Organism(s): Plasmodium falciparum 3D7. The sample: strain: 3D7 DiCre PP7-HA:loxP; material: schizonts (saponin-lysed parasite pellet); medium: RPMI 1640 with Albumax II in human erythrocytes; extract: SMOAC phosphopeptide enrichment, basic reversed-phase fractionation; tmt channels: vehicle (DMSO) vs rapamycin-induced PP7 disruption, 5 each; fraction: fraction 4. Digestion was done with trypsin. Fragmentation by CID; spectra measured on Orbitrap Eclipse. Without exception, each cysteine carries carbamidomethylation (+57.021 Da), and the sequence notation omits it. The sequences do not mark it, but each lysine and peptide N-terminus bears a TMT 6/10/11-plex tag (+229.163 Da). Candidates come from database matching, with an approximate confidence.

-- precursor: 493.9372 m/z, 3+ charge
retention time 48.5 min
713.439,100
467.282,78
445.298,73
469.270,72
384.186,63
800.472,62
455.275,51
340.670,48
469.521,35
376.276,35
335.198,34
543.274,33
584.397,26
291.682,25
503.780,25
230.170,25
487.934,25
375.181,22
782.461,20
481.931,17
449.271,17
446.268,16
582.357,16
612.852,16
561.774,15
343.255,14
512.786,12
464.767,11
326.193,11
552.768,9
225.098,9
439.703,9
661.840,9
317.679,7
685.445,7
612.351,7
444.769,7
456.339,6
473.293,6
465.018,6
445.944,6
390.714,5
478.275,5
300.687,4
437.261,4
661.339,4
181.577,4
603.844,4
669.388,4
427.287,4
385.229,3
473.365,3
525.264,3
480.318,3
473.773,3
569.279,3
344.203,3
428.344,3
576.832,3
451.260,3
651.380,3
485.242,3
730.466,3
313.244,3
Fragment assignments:
* 376.276 = y1 +K
* 543.274 = y2 +S[Phospho]
* 340.670 = y3^2 +H
* 384.186 = y4^2 +S
* 569.279 = y7^2 +LQE
* 343.255 = b1 +I
* 456.339 = b2 +L
* 584.397 = b3 +Q
* 713.439 = b4 +E
* 800.472 = b5 +S
* 469.270 = b6^2 +H
* 552.768 = b7^2 +S[Phospho]
* 445.298 = y2-H3PO4
* 525.264 = y2-H2O
* 582.357 = y3-H3PO4
* 291.682 = y3-H3PO4^2
* 669.388 = y4-H3PO4
* 335.198 = y4-H3PO4^2
* 375.181 = y4-H2O^2
* 439.703 = y5-H2O^2
* 782.461 = b5-H2O
* 503.780 = b7-H3PO4^2
* 428.344 = a2
* 685.445 = a4
* 487.934 = p-H2O^3
* 225.098 = internal SH
* 230.170 = tag ion
Proposed peptide: ILQESHS[Phospho]K
Confidence: 99%
Lower-ranked matches: -
PTMs: phosphorylation on S7; Monoisotopic mass: 1478.7900 Da; Mass error: -0.1 ppm; Bonds covered: 7 of 7; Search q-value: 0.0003; Protein match: Nucleoside transporter 2 (PF3D7_0824400, Q8IB78); Position in protein: 349-356; Protein's organism: Plasmodium falciparum; Precursor neutral mass: 1478.790 Da